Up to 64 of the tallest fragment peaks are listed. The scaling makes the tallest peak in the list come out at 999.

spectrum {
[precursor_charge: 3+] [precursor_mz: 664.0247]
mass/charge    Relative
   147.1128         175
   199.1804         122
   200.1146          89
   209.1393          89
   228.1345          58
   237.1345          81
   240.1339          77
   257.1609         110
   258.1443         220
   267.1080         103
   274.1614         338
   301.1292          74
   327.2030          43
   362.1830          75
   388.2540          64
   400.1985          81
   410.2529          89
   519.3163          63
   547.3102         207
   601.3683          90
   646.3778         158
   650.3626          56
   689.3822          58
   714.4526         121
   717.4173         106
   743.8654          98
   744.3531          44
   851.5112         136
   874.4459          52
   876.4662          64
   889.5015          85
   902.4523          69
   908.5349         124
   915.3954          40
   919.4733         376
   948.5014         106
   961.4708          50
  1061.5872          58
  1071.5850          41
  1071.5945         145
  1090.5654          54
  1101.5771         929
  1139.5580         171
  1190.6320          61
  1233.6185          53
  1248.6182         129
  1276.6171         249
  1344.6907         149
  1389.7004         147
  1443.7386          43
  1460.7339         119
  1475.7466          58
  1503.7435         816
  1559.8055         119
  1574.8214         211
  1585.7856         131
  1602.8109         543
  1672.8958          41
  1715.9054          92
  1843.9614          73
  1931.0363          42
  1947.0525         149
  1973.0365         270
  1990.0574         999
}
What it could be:
* (carb)-RPIHVASDYGHLNVIQK, probability 0.90
Modifications: carbamylation on the N-terminus
Formula: C88H140N28O25
Calculated monoisotopic mass: 1989.0544 Da
Mass error: -1.1 ppm
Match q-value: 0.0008
From protein: Myotrophin (NEMVEDRAFT_v1g241764, A7RZH7)
Position in protein: 37-53
Organism: Nematostella vectensis
Residues the ladder does not order: P2-I3, S7-D8
Interpreted peaks:
- 147.1128: y1
- 200.1146: b1
- 209.1393: int HV-28
- 228.1345: int LN
- 237.1345: int HV
- 257.1609: y2-18
- 258.1443: y2-17
- 274.1614: b4^2
- 327.2030: int LNV
- 388.2540: y3
- 410.2529: b3
- 519.3163: a4
- 547.3102: b4
- 601.3683: y5
- 646.3778: b5
- 714.4526: y6
- 717.4173: b6
- 743.8654: b13-17^2
- 851.5112: y7
- 902.4523: b8-17
- 908.5349: y8
- 919.4733: b8
- 1071.5945: y9
- 1139.5580: b10
- 1248.6182: a11
- 1276.6171: b11
- 1344.6907: y12
- 1389.7004: b12
- 1475.7466: a13
- 1503.7435: b13
- 1574.8214: a14
- 1585.7856: b14-17
- 1602.8109: b14
- 1715.9054: b15
- 1843.9614: b16
- 1990.0574: precursor

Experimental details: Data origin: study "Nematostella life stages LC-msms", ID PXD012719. Organism of origin: Nematostella vectensis. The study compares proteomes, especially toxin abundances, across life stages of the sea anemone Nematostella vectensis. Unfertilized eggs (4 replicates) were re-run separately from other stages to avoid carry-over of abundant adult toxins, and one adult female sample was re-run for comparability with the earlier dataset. Digested with trypsin. Acquired on Q Exactive. Charge deconvolution was applied to those fragments whose charge was readable.